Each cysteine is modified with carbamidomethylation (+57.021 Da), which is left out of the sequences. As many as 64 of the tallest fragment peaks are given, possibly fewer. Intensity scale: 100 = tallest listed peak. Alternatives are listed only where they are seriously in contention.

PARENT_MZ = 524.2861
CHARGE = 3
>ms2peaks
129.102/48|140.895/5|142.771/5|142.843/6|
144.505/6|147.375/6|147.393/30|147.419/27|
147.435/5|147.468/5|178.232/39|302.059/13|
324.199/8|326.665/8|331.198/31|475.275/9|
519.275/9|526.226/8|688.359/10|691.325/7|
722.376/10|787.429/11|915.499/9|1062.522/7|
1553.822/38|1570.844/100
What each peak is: y3 (331.20), y6 (688.36), y7 (787.43), y8 (915.50), y1-H2O (129.10), b5-NH3 (526.23), p (1570.84)
Likeliest peptide: KEGNNIKVEVEPSK, high
PTMs: none | Intensity explained: 47% | Species: Trichoplusia ni | Observed mass: 1569.836 Da | Residues the ladder does not order: K1-I6, E9-E11, P12-K14

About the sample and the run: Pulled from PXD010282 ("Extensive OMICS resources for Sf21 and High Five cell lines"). Species in the dataset: Spodoptera frugiperda and Trichoplusia ni. The sample: strain: High Five; material: cells; extract: tryptic peptides, high pH reversed-phase prefractionated; method: MaxQuant Andromeda peak list, HCD FTMS. enzyme=trypsin. Multiply charged fragments may be listed at their singly charged m/z, since the data were charge-deconvoluted.